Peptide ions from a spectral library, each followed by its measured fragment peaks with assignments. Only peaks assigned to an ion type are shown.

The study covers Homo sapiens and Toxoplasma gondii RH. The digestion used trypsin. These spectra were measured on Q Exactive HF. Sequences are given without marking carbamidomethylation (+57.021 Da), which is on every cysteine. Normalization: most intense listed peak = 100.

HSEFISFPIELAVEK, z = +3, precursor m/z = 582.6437
110.0718 : 3 immonium H
120.0812 : 17 immonium F
183.1497 : 10 int PI-CO
211.1450 : 4 int PI
225.0987 : 7 b2
243.1341 : 3 int IE
258.1449 : 4 y2-H2O
276.1560 : 5 y2
314.1718 : 5 int ELA
336.1303 : 3 b3-H2O
340.1870 : 16 int PIE
342.1615 : 2 b6-H2O^2
351.1673 : 2 b6^2
354.1408 : 7 b3
356.2187 : 2 int IEL
364.1508 : 3 int SEF
375.2250 : 7 y3
413.2389 : 6 int ELAV
427.2556 : 3 int IELA
446.2613 : 16 y4
449.7671 : 19 y8^2
453.2711 : 10 int PIEL
473.2148 : 9 a4
483.2004 : 5 b4-H2O
501.2101 : 44 b4
524.3097 : 24 int PIELA
559.3458 : 22 y5
586.2974 : 5 a5
614.2938 : 24 b5
623.3770 : 14 int PIELAV
670.3812 : 9 y6-H2O
673.3312 : 6 a6
683.3156 : 95 b6-H2O
688.3882 : 70 y6
701.3259 : 39 b6
801.4730 : 53 y7
830.3822 : 36 b7-H2O
848.3945 : 28 b7
898.5264 : 100 y8
Match confidence: 0.99

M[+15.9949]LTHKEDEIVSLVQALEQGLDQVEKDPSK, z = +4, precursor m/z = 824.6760
331.1978 : 29 y3
446.2219 : 7 y4
491.7189 : 9 b8-H2O^2
500.7243 : 14 b8^2
548.2657 : 6 b9-H2O^2
557.2681 : 22 b9^2
574.3204 : 12 y5
606.8004 : 7 b10^2
641.3065 : 9 b11-H2O^2
650.3189 : 21 b11^2
663.8271 : 14 y12-NH3^2
686.3474 : 11 y6-NH3
697.8553 : 7 b12-H2O^2
703.3608 : 22 y6
706.8589 : 11 b12^2
727.8555 : 19 y13-H2O^2
736.8597 : 21 y13^2
793.4033 : 23 y14^2
828.9274 : 78 y15^2
884.4414 : 91 y16-NH3^2
892.9564 : 70 y16^2
933.4855 : 26 y17-H2O^2
942.4830 : 66 y17^2
1000.4516 : 91 b8
1042.5398 : 70 y19^2
1045.5126 : 56 y9
1215.6249 : 100 y11
1326.6840 : 32 y24-NH3^2
Match confidence: 0.99

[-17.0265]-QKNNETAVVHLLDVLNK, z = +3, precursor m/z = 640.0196
110.0718 : 18 immonium H
129.1026 : 29 y1-H2O
147.1131 : 15 y1
240.1348 : 14 b2
261.1547 : 21 y2
354.1775 : 12 b3
473.3049 : 13 y4
476.2843 : 41 y8^2
479.2642 : 16 int HLLD
544.2676 : 14 b10-NH3^2
552.7761 : 23 b10^2
580.2393 : 12 b5-NH3
588.3363 : 22 y5
597.2638 : 16 b5
609.3138 : 32 b11^2
701.4151 : 67 y6
714.8664 : 35 b13-NH3^2
723.3746 : 82 b13^2
764.3879 : 19 b14-NH3^2
769.3527 : 15 b7
814.4985 : 78 y7
851.3893 : 24 b8-NH3
951.5784 : 100 y8
967.4912 : 65 b9
Match confidence: 0.99

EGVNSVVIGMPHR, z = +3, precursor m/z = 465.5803
110.0719 : 5 immonium H
175.1194 : 18 y1
392.2041 : 9 y3-NH3
409.2318 : 33 y3
469.2085 : 5 b5-H2O
523.2504 : 6 y4-NH3
540.2740 : 16 y4
580.2707 : 5 y5-NH3
597.2935 : 100 y5
710.3754 : 84 y6
809.4472 : 46 y7
Match confidence: 0.99

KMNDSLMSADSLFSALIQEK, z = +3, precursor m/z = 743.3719
120.0813 : 13 immonium F
129.1026 : 5 y1-H2O
147.1129 : 2 y1
173.1290 : 3 int SL-CO
199.1810 : 7 int LI-CO
201.1243 : 6 int SL
227.1754 : 5 int LI
242.1506 : 3 int IQ
272.1608 : 4 int SAL
276.1566 : 4 y2
371.1911 : 8 int IQE
387.1898 : 11 y3-NH3
404.2137 : 13 y3
419.2305 : 5 int LFSA
517.3003 : 25 y4
630.3837 : 24 y5
671.3201 : 8 b6-H2O
689.3302 : 17 b6
701.4172 : 35 y6
770.4323 : 10 y7-H2O
788.4563 : 79 y7
820.3652 : 50 b7
907.3975 : 16 b8
935.5145 : 100 y8
984.9801 : 52 y18^2
1093.4731 : 20 b10
1162.4941 : 91 b11-H2O
1180.4980 : 40 b11
Match confidence: 0.99

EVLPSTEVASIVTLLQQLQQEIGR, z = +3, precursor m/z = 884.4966
175.1194 : 3 y1
201.1238 : 7 a2
229.1187 : 9 b2
232.1410 : 7 y2
342.2058 : 2 b3
345.2255 : 5 y3
370.2092 : 3 int LQQ
387.1884 : 13 int EVAS
415.1823 : 7 int PSTE
474.2697 : 7 y4
477.2621 : 2 y8-H2O^2
514.2513 : 6 int PSTEV
585.2926 : 13 int PSTEVA
602.3267 : 16 y5
730.3878 : 40 y6
843.4691 : 62 y7
971.5295 : 55 y8
1013.5103 : 12 b10
1081.5747 : 50 y9-H2O
1099.5907 : 100 y9
1108.5906 : 10 b11-H2O
1195.6394 : 14 y10-NH3
1212.6703 : 98 y10
1426.7992 : 53 y12
Match confidence: 0.99